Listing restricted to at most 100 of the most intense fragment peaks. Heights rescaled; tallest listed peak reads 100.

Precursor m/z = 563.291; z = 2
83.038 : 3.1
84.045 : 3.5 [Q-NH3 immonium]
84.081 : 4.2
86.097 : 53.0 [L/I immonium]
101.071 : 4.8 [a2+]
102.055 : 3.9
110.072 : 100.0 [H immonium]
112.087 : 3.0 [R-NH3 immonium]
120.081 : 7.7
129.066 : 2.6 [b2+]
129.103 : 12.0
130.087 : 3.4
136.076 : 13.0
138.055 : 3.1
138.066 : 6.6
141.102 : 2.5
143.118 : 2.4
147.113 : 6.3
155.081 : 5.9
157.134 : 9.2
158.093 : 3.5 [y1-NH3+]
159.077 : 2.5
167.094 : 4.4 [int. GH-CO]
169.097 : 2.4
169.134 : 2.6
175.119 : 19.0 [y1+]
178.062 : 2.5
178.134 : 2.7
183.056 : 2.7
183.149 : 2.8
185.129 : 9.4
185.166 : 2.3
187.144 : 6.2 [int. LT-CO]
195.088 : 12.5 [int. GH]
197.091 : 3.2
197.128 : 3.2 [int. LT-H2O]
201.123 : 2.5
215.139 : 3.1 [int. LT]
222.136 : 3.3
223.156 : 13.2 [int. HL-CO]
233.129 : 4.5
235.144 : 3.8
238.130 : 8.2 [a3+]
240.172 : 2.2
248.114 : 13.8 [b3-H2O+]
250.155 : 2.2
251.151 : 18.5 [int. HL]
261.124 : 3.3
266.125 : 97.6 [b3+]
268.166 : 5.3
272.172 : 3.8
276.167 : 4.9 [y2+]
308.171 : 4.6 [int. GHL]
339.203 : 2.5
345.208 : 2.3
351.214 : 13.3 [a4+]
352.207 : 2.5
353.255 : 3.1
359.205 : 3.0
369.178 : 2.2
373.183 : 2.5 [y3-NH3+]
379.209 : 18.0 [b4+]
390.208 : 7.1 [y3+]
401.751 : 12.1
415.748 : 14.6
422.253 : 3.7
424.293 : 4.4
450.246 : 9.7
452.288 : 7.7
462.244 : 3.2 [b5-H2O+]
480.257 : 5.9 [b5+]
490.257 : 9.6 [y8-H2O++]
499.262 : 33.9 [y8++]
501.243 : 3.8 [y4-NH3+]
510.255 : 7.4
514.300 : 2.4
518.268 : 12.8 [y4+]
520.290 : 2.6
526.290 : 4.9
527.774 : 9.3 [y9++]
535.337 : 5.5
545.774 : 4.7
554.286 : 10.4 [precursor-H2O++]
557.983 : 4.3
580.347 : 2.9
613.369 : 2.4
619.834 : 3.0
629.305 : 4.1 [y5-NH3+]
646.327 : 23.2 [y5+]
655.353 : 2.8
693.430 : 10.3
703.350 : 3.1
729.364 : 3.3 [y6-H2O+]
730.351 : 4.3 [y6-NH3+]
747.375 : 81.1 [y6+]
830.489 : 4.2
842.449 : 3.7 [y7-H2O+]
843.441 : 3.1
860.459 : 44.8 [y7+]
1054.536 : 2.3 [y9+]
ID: AGHLTQQNTR
Confidence: firm, 99%
Also possible: none
Modified residues: none; Monoisotopic mass: 1124.5687 Da; Share of listed intensity explained: 71%; Bond coverage: 9 of 9

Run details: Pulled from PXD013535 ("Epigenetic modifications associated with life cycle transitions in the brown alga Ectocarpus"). The sample derives from Ectocarpus siliculosus. Recorded for this sample: strain: Ec32; material: histones from isolated nuclei; extract: acid-extracted histones, SDS-PAGE gel band, protease digest. The peptides result from digestion with trypsin. Spectra were recorded on Q Exactive HF-X using HCD fragmentation.